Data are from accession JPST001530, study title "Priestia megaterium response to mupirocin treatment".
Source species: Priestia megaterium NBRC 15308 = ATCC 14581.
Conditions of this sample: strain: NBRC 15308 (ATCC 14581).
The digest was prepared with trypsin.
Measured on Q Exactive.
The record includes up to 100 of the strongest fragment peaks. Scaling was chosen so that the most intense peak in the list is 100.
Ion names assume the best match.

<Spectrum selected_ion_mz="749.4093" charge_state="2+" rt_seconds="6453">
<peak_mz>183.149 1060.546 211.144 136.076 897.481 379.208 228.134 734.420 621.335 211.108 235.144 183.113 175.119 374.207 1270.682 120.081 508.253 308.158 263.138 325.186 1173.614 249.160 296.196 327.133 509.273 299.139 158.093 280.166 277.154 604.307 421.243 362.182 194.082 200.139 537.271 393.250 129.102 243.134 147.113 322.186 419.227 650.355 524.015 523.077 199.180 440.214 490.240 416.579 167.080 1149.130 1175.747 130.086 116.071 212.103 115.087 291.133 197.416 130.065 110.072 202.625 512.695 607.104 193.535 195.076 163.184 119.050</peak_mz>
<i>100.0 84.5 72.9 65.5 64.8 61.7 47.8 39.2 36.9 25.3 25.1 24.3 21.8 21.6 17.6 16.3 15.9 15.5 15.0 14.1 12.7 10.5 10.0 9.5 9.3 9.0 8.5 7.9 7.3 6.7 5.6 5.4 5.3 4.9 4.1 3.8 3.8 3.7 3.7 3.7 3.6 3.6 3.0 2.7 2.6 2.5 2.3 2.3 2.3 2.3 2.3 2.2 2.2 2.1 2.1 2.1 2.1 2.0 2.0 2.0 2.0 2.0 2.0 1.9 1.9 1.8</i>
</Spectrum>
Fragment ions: y1 175.119, y2 322.186, y3 379.208, y4 508.253, y5 621.335, y6 734.420, y7 897.481, y8 1060.546, y10 1270.682, b2 228.134, b3 325.186, y1-NH3 158.093, y3-NH3 362.182, y4-H2O 490.240, y5-NH3 604.307, b2-NH3 211.108, b3-NH3 308.158, b4-NH3 421.243, a2 200.139, internal PL-CO 183.149, internal PL 211.144, internal NP 212.103, internal LE 243.134, internal LY-CO 249.160, internal LY 277.154, internal YY-CO 299.139, internal YY 327.133, internal PLY 374.207, internal PLYY 537.271, internal PLYYI 650.355, immonium F 120.081, immonium Y 136.076
Call: LNPLYYILEGFR (confidence 90%); alternatively LNPIYYLIEGFR (confidence 10%)
These differ only by I and L, which have the same mass.
Calculated monoisotopic mass: 1496.8028 Da | Matched intensity: 82% | Backbone bonds with an ion: 10 of 11 | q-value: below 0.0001 | Species: Priestia megaterium | Precursor neutral mass: 1496.804 Da | Order not shown by the fragments: L1-N2